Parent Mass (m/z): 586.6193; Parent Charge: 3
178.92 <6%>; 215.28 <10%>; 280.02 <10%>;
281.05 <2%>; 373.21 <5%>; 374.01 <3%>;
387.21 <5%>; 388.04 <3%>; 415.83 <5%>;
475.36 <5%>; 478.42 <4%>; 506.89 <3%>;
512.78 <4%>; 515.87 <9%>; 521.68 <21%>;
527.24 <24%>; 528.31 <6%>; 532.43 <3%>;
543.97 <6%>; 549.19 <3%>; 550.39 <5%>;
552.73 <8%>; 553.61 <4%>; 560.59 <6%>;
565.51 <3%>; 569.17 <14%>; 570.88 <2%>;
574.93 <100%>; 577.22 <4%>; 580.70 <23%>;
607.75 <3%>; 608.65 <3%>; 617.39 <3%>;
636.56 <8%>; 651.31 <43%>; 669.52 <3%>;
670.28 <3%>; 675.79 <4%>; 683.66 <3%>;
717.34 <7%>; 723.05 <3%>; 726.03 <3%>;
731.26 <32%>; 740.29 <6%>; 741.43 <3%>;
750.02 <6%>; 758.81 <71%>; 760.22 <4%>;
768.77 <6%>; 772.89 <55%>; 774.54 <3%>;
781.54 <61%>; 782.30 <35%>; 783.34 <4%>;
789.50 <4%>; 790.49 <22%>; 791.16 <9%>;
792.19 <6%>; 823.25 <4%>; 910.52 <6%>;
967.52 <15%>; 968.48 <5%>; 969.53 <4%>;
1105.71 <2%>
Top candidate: ELSKPVHGSC(cam)RNITC(cam)
Est. probability: 0.99
Close rivals: nothing close
Mods: carbamidomethylation on C10 and carbamidomethylation on C15 | Formula: C71H120N24O24S2 | Measured neutral mass: 1756.836 Da | Residues the ladder does not order: E1-L2, S3-V6, C10-I13
Assignments: {"y13++": 758.81, "b14-H2O++": 781.54, "b13-H2O++ or b13-NH3++": 731.26, "a5 or b14+++": 527.24, "precursor-H2O+++": 580.70, "b14++": 790.49, "y8": 967.52, "y2": 280.02, "b7": 791.16, "y9++": 552.73, "y1": 178.92, "y7": 910.52, "y8 isotope": 968.48, "y6": 823.25}

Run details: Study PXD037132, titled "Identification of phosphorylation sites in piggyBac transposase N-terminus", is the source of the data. The analysed material came from Homo sapiens. Transposase purified by three chromatography steps, full-length band excised from 4-12% NuPAGE gel, reduced/alkylated, in-gel AspN digestion; nano C18 reverse-phase LC-MS/MS on LTQ Orbitrap Velos Pro. Sample details: material: purified piggyBac transposase (excised gel band); extract: in-gel AspN digest. Instrument = LTQ Orbitrap Velos. Expect fragment mass errors of up to 0.5 m/z.